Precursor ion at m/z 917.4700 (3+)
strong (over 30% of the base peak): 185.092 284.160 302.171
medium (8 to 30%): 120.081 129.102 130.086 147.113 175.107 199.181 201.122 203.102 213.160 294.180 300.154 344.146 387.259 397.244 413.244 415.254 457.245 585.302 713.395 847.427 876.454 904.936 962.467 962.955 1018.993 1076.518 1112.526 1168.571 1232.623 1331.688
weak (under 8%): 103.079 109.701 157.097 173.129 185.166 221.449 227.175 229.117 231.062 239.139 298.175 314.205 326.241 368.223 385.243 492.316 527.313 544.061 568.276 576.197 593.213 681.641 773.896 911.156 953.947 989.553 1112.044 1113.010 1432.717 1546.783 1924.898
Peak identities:
* 147.113 = y_1 +K
* 294.180 = y_2 +F
* 457.245 = y_3 +Y
* 585.302 = y_4 +Q
* 713.395 = y_5 +K
* 876.454 = y_6 +Y
* 989.553 = y_7 +I
* 1232.623 = y_9 +NE
* 1331.688 = y_10 +V
* 1546.783 = y_12 +NT
* 773.896 = y_12++
* 847.427 = y_13++ +F
* 904.936 = y_14++ +D
* 962.467 = y_15++ +N(+0.98)
* 1018.993 = y_16++ +I
* 1076.518 = y_17++ +D
* 1112.044 = y_18++ +A
* 1168.571 = y_19++ +L
* 203.102 = b_2 +TT
* 302.171 = b_3 +V
* 415.254 = b_4 +L
* 129.102 = y_1-H2O
* 130.086 = y_1-NH3
* 568.276 = y_4-NH3
* 953.947 = y_15-NH3++
* 185.092 = b_2-H2O
* 284.160 = b_3-H2O
* 397.244 = b_4-H2O
* 175.107 = a_2
* 387.259 = a_4
* 173.129 = int TV-CO
* 185.166 = int VL-CO
* 199.181 = int LL-CO
* 201.122 = int TV
* 213.160 = int VL
* 227.175 = int LL
* 229.117 = int DI
* 231.062 = int N(+0.98)D
* 300.154 = int LAD
* 314.205 = int TVL
* 326.241 = int VLL
* 344.146 = int DIN(+0.98)
* 120.081 = immonium F
Best candidate: TTVLLADIN(+0.98)DFNTVNEIYKQYFK, 98%
Modifications: deamidation on N9 | Precursor error: +1.1 ppm | Intensity explained: 86% | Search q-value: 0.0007 | From protein: 2-iminobutanoate/2-iminopropanoate deaminase (RIDA, P52758) | Position in protein: 79-101 | Measured neutral mass: 2749.388 Da | Order taken from the database: N12-T13, N15-E16

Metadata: Species: Homo sapiens. The study asks whether proteolytic degradation of podocyte cytoskeletal proteins in kidneys donated after brain death relates to post-transplant graft dysfunction. Pooled donor kidney biopsies from suboptimal and good outcome groups were separated by SDS-PAGE, and gel lanes were cut into slices for protein topography and migration analysis (PROTOMAP). Each pool was run in two aliquot lanes. Sample details: run type: fraction series; material: kidney cortex biopsy, pooled; fraction: gel slice 23. Proteins were proteolysed with trypsin. The measurements were made on Q Exactive HF.